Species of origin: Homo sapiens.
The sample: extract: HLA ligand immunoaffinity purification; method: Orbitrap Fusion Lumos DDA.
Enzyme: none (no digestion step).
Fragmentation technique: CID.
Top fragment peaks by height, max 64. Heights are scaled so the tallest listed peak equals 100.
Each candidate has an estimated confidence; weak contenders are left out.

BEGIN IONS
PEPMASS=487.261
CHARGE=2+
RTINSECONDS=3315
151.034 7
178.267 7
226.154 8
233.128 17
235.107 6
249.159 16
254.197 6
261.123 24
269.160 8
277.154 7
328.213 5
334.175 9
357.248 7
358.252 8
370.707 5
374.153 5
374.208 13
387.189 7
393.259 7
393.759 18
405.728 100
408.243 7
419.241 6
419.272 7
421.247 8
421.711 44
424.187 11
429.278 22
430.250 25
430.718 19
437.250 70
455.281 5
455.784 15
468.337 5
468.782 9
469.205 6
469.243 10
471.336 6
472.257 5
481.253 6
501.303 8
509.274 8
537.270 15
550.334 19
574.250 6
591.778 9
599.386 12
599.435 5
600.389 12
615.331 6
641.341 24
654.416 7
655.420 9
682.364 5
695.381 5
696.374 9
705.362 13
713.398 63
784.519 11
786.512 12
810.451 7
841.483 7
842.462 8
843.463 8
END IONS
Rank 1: YPYIPAHI
Reliability: almost certain
Formula: C49H68N10O11
Share of listed intensity explained: 51%
Source protein: Cleavage and polyadenylation specificity factor subunit 5 (NUDT21, O43809)
Protein positions: 158-165
Protein's organism: Homo sapiens
Neutral mass: 972.507 Da
Annotation: 405.728 is y7++ | 437.250 is y4 | 713.398 is y6 | 421.711 is b7++ | 261.123 is b2 | 550.334 is y5 | 233.128 is a2 | 249.159 is internal-YI-CO | 537.270 is b4 | 374.208 is internal-PYI | 705.362 is b6 | 424.187 is b3 | 269.160 is y2 | 509.274 is a4 | 810.451 is y7 | 277.154 is internal-YI | 419.241 is y4-H2O